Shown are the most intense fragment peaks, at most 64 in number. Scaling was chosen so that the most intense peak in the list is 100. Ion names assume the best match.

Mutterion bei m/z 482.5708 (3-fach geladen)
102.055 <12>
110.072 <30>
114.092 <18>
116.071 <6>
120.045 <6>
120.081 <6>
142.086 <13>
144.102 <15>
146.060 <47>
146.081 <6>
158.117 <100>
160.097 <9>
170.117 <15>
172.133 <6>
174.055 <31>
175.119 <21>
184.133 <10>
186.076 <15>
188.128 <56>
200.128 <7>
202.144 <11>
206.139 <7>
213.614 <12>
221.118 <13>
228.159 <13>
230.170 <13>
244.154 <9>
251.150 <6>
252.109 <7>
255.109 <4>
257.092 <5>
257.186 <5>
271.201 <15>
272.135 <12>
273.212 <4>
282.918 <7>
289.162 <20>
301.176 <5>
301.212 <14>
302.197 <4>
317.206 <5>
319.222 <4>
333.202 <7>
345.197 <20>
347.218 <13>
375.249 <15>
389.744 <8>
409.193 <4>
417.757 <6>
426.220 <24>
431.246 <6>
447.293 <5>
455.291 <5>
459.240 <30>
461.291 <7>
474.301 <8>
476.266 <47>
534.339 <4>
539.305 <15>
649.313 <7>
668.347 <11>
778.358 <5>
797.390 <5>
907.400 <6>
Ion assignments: y1 +R 175.119 | y2 +N 289.162 | y3 +H 426.220 | y3++ 213.614 | y4 +L 539.305 | y5 +E 668.347 | y6 +E 797.390 | b1 +(tmt)-D 345.197 | b2 +N 459.240 | b3 +W(kyn) 649.313 | b4 +E 778.358 | b5 +E 907.400 | y2-NH3 272.135 | y3-NH3 409.193 | a2 431.246 | imm E 102.055 | imm H 110.072 | tag ion 230.170
Peptide matches: {"(tmt)-DNW(kyn)EELHNR": "90%"}
Modified residues: a TMT 6/10/11-plex tag on the N-terminus and oxidation to kynurenine on W3; Formula: C58[13C]4H93N18[15N]O21; Intensity explained: 29%; Backbone bonds with an ion: 8 of 8; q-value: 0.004; Residues whose order the peaks leave open: none

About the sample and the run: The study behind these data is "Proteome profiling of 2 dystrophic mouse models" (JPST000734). Sample from Mus musculus. Experimental condition: strain: C57BL/6 background; material: tibialis anterior muscle; health: mixed: healthy and Duchenne muscular dystrophy models; multiplexed genotypes: wild type, mdx, mdx52 (3 mice each); fraction: IEF fraction 52. Digestion protease: trypsin. Tandem mass spectra were obtained on Q Exactive by means of HCD fragmentation.